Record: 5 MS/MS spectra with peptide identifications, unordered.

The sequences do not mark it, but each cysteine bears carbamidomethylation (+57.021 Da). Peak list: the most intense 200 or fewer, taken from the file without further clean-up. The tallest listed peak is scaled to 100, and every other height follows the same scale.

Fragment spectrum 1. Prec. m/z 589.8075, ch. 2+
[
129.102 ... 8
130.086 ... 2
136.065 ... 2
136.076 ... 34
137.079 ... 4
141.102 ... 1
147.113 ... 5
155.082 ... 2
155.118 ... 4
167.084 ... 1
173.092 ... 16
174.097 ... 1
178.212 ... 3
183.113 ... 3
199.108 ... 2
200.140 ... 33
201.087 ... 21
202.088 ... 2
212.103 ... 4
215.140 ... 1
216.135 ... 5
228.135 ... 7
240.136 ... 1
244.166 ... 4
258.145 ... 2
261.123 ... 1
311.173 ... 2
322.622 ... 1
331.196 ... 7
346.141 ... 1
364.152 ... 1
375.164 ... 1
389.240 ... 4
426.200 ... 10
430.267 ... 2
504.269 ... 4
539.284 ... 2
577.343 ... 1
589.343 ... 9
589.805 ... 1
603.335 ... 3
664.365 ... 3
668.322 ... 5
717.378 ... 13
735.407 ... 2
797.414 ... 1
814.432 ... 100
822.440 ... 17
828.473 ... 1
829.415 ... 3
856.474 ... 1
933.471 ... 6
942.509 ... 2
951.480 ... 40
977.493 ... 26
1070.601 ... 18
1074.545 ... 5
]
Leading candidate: NIESASFVSPK
Confidence: secure
Other candidates: none
Peak annotations: y1-H2O+ (129.102); y1-NH3+ (130.086); y1+ (147.113); a2+ (200.140); b2+ (228.135); y2+ (244.166); y3+ (331.196); b4-H2O+ (426.200); y4+ (430.267); y5+ (577.343); p++ (589.805); y6+ (664.365); y7+ (735.407); y8+ (822.440); y9-H2O+ (933.471); y9+ (951.480)

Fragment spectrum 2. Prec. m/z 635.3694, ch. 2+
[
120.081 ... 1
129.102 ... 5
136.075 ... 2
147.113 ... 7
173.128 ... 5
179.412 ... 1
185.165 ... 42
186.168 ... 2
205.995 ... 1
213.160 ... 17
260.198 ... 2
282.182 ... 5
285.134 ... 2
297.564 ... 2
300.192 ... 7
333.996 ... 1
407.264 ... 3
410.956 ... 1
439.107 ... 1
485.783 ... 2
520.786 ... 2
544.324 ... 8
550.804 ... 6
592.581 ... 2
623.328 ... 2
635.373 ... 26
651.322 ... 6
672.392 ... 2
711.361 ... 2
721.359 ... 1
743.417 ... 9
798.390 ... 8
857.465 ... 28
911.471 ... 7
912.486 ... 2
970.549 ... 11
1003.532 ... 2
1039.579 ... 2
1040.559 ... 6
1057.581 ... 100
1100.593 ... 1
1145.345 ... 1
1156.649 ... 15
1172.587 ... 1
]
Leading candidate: IVSLNAQHFLK
Confidence: secure
Other candidates: none
Peak annotations: imm. F (120.081); y1-H2O+ (129.102); y1+ (147.113); a2+ (185.165); a2+ isotope (186.168); b2+ (213.160); y2+ (260.198); b3-H2O+ (282.182); HF internal (285.134); b3+ (300.192); y3+ (407.264); y8++ (485.783); y9-NH3++ (520.786); y4+ (544.324); p++ (635.373); y6+ (743.417); y7+ (857.465); y8+ (970.549); y9-H2O+ (1039.579); y9-NH3+ (1040.559); y9+ (1057.581); y10+ (1156.649)

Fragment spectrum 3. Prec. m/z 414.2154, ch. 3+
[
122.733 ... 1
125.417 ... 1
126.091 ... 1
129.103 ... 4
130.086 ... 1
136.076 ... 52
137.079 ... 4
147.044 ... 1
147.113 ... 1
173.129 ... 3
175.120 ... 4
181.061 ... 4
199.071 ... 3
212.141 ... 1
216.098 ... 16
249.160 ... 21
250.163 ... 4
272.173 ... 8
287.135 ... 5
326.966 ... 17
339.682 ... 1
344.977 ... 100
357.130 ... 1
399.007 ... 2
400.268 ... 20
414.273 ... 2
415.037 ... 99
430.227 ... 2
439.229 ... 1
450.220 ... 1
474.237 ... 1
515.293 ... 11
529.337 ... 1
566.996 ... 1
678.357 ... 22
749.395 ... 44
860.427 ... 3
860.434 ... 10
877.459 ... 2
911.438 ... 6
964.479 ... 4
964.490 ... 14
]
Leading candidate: YISQAYDKPR
Confidence: secure
Other candidates: none
Peak annotations: imm. Y (136.076); imm. Y isotope (137.079); y1+ (175.120); SQ internal (216.098); a2+ (249.160); a2+ isotope (250.163); y2+ (272.173); SQA internal (287.135); y5++ (339.682); y3+ (400.268); y7-H2O++ (430.227); y7++ (439.229); b4-H2O+ (474.237); y4+ (515.293); y5+ (678.357); y6+ (749.395); y7-NH3+ (860.427); y7+ (877.459); y8+ (964.490)

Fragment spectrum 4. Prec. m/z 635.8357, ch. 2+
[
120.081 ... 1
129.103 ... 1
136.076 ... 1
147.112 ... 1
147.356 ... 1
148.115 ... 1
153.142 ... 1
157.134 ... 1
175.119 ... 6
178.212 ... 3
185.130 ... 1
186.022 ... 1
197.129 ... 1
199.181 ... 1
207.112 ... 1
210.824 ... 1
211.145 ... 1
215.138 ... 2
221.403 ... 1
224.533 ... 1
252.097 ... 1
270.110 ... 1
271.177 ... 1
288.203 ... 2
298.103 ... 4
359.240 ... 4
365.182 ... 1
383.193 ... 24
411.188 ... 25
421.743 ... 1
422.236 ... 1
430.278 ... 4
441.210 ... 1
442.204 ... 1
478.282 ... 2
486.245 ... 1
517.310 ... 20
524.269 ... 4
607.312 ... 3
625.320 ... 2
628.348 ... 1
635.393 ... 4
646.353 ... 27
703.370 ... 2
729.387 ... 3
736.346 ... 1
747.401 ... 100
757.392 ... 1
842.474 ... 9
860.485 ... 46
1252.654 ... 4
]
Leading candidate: (pyro)-QDALLTESAALR
Confidence: secure
Other candidates: none
Peak annotations: AL-CO internal (157.134); y1+ (175.119); AL internal (185.130); LT-H2O internal (197.129); LT internal (215.138); a3+ (270.110); y2-NH3+ (271.177); y2+ (288.203); b3+ (298.103); y3+ (359.240); a4+ (383.193); b4+ (411.188); y8-H2O++ (421.743); y8-NH3++ (422.236); y4+ (430.278); y9-H2O++ (478.282); y5+ (517.310); b5+ (524.269); b6-H2O+ (607.312); b6+ (625.320); y6-H2O+ (628.348); y6+ (646.353); y7-H2O+ (729.387); b7-H2O+ (736.346); y7+ (747.401); y8-H2O+ (842.474); y8+ (860.485)

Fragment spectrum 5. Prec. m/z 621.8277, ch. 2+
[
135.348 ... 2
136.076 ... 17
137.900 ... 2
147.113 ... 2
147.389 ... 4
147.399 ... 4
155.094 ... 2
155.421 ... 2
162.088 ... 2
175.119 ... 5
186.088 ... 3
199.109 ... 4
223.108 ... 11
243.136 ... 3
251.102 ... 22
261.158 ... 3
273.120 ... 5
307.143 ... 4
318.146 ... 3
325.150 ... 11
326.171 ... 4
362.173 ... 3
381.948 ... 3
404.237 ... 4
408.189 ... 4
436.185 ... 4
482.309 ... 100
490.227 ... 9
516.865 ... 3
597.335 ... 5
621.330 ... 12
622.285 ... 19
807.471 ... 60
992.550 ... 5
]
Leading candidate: YSGQPLDPPLR
Confidence: secure
Other candidates: none
Peak annotations: imm. Y (136.076); y1+ (175.119); GQ internal (186.088); a2+ (223.108); b2+ (251.102); SGQ internal (273.120); PLD internal (326.171); y7++ (404.237); a4+ (408.189); b4+ (436.185); y4+ (482.309); y5+ (597.335); y7+ (807.471); y9+ (992.550)

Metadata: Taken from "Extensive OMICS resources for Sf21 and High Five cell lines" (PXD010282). Organisms in this study: Spodoptera frugiperda and Trichoplusia ni. Proteins were proteolysed with trypsin. Multiply charged fragments may be listed at their singly charged m/z, since the data were charge-deconvoluted.